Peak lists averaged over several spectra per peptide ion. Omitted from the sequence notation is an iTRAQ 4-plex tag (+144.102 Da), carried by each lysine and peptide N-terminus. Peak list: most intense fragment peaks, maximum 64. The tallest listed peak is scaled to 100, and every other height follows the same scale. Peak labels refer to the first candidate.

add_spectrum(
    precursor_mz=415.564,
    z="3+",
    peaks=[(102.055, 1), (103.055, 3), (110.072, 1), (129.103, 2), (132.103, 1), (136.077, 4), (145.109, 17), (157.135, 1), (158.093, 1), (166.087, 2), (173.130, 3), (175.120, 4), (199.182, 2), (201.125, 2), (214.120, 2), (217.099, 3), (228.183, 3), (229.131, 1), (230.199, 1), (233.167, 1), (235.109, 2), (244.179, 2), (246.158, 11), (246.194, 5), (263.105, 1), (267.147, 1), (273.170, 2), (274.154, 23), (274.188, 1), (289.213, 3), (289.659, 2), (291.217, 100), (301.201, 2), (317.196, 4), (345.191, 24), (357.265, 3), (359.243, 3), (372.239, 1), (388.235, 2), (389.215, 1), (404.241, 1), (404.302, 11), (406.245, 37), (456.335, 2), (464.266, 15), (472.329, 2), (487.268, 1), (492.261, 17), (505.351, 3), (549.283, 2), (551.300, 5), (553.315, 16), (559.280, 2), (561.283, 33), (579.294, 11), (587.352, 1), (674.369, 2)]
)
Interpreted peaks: 291.217 [y1], 406.245 [y2], 553.315 [y3], 274.154 [b1], 345.191 [b2], 492.261 [b3], 579.294 [b4], 274.188 [y1-NH3], 388.235 [y2-H2O], 389.215 [y2-NH3], 561.283 [b4-H2O], 674.369 [b5-H2O], 246.158 [a1], 317.196 [a2], 464.266 [a3], 551.300 [a4], 173.130 [int. SL-CO], 201.125 [int. SL], 217.099 [int. FS-H2O], 235.109 [int. FS], 263.105 [int. FD], 102.055 [E immonium], 145.109 [tag ion]
Top candidate: EAFSLFDK
Estimated confidence: 99%
Mods: only the fixed ones
Chemical formula: C53[13C]6H89N11[15N]2O16
Bonds covered: 7 of 7
Protein match: Calmodulin (CAM, P62203)
Protein's organism: Plasmodium falciparum
Stretches of unproven order: none

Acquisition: Species of origin: Plasmodium falciparum. Method used for fragmentation: HCD.